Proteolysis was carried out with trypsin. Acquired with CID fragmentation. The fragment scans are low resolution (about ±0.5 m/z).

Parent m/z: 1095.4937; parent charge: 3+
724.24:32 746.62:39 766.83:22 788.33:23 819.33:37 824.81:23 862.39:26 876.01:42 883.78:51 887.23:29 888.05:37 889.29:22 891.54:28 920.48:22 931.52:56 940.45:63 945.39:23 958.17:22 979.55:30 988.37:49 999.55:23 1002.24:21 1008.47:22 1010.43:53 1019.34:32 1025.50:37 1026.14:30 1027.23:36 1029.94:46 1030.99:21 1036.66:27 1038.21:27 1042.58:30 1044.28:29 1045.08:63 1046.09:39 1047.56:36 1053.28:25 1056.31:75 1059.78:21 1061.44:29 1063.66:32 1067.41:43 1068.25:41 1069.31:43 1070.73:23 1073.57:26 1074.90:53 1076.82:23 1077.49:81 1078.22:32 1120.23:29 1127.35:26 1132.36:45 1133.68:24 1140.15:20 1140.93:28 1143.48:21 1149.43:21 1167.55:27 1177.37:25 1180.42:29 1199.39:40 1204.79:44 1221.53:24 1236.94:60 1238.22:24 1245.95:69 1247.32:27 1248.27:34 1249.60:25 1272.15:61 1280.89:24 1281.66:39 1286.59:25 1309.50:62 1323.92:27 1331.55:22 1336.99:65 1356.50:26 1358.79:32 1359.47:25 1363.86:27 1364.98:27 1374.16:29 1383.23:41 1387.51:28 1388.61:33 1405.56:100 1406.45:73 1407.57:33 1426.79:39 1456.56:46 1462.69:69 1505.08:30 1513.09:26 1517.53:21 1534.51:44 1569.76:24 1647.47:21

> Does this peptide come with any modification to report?
None to report.

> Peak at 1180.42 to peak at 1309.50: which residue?
Between the peaks lies a gap of 129.08, matching glutamate (E), for which the residue mass is 129.04.

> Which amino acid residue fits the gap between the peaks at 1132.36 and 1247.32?
It works out to 114.96, which fits aspartate (D) (residue mass 115.03).

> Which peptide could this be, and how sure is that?
* FSFHDNTAFLEISQLEGTDSGTYTCSATNK 99%

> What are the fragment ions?
724.24: y7
819.33: b14++
824.81: y16++
876.01: b15++
887.23: y8
940.45: b16++
988.37: y9
1019.34: b18++
1067.41: b9
1132.36: y11
1149.43: b21++
1180.42: b10
1199.39: b22++
1247.32: y12
1309.50: b11
1331.55: b24++ or y13-NH3
1374.16: b25-H2O++
1383.23: b25++
1387.51: y14-H2O
1405.56: y14
1406.45: y14 iso1
1426.79: b26++
1513.09: b28++
1534.51: y15
1569.76: b29++

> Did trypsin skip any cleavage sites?
No, none.